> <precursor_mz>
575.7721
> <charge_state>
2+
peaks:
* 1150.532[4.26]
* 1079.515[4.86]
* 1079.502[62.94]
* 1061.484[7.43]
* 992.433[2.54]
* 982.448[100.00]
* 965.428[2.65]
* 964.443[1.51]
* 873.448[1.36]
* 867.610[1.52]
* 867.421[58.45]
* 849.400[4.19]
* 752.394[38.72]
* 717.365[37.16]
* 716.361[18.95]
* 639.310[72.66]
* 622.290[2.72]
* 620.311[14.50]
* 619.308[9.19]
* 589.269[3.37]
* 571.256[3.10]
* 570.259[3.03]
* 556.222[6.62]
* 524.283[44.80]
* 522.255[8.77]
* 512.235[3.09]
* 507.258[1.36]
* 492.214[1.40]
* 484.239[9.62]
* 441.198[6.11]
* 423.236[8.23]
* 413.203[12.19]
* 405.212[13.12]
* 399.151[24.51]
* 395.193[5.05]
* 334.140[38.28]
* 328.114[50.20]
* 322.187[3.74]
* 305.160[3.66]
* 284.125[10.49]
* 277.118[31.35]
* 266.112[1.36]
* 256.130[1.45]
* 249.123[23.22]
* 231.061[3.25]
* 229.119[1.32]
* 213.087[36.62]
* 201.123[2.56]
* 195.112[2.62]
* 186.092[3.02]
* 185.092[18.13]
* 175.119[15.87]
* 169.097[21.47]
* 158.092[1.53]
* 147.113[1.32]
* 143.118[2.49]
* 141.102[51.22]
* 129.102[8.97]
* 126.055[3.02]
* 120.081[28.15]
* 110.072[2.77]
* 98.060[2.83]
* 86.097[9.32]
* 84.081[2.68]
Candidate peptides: {"APDDIDTTFR": "99%"}
Precursor error: -0.5 ppm
Intensity explained: 75%
Bonds covered: 9 of 9
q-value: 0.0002
Cleavage: one end was not made by the enzyme
Stretches of unproven order: none
Ion assignments: 982.448: y8, 639.310: y5, 1079.502: y9, 867.421: y7, 141.102: a2, 328.114: PDD internal, 524.283: y4, 752.394: y6, 213.087: PD internal, 120.081: imm F, 399.151: b4, 249.123: TF internal, 169.097: b2, 185.092: PD-CO internal, 175.119: y1, 284.125: b3, 484.239: a5, 86.097: imm L/I, 423.236: y3, 1061.484: y9-H2O, 556.222: PDDID internal, 441.198: PDDI internal, 1150.532: prec, 322.187: y2, 305.160: y2-NH3, 231.061: DD internal, 512.235: b5, 622.290: y5-NH3, 965.428: y8-NH3, 201.123: DI-CO internal, 158.092: y1-NH3, 964.443: y8-H2O, 256.130: a3, 507.258: y4-NH3, 266.112: b3-H2O, 229.119: DI internal

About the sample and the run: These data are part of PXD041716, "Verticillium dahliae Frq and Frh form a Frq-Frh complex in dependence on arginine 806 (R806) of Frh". The sample analysed here came from Verticillium dahliae JR2. The sample: strain: JR2; material: mycelium; medium: simulated xylem medium; time: 2 days; extract: GFP pull-down eluate. Enzyme: trypsin. The instrument in this experiment was Q Exactive HF. Processing: isotope clusters collapsed and converted to charge 1; other peaks left as measured.